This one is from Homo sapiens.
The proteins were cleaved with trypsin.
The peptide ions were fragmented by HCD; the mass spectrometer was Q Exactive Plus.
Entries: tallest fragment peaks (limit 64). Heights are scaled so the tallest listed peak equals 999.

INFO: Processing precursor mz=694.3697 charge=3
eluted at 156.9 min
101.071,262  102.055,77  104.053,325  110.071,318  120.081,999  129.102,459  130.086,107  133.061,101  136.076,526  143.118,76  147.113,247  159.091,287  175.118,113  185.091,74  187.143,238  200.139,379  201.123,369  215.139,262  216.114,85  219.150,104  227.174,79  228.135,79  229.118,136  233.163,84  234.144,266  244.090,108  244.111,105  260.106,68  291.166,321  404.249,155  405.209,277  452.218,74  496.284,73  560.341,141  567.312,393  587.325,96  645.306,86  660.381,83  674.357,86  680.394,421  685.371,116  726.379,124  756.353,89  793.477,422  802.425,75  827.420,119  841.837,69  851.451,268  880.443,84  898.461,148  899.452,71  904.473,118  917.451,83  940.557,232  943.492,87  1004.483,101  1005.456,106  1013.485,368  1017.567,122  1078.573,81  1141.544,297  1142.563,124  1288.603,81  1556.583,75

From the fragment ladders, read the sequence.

The neutral mass is 2080.087 Da for the 3+ precursor at m/z 694.3697.

y series (read from the C-terminus; start 19.018, water plus a proton):
y1 147.113: +128.095 = K
y2 234.144: +87.031 = S
y3 291.166: +57.022 = G
y4 404.249: +113.083 = L/I
y5 567.312: +163.063 = Y
y6 680.394: +113.082 = L/I
y7 793.477: +113.083 = L/I
y8 940.557: +147.080 = F
Last y -> MH+ (whole peptide): 1140.54 = unidentified residues

b ions read from the N-terminal end; the starting point is a proton (1.007):
b 496.284: +495.277 = unidentified residues
b 726.379: +230.095 = tentatively E + T, or M + V, order unknown
b 827.420: +101.041 = T
b 898.461: +71.041 = A
b 1013.485: +115.024 = D
b 1141.544: +128.059 = Q
b 1288.603: +147.059 = F

Combined: (495.277 Da)(230.095 Da)TADQFLLYLGSK. These steps give only the mass of each gap. Mass does not tell L from I, so L stands for either.

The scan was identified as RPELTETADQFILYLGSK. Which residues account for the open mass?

RPEL accounts for the 495.277 gap (calc. 495.281).
TE accounts for the 230.095 gap (calc. 230.090).
Total: 2080.084 Da calculated, 2080.087 Da from the precursor.

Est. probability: 99%
Fragment annotation: 101.07 (immonium Q) | 102.06 (immonium E) | 120.08 (immonium F) | 129.10 (y1-H2O) | 130.09 (y1-NH3) | 136.08 (immonium Y) | 147.11 (y1) | 187.14 (internal LT-CO) | 215.14 (internal LT) | 227.17 (internal IL) | 234.14 (y2) | 244.09 (internal DQ) | 291.17 (y3) | 404.25 (y4) | 405.21 (b7-H2O^2) | 496.28 (b4) | 567.31 (y5) | 680.39 (y6) | 726.38 (b6) | 793.48 (y7) | 827.42 (b7) | 880.44 (b8-H2O) | 898.46 (b8) | 940.56 (y8) | 1013.49 (b9) | 1141.54 (b10) | 1288.60 (b11)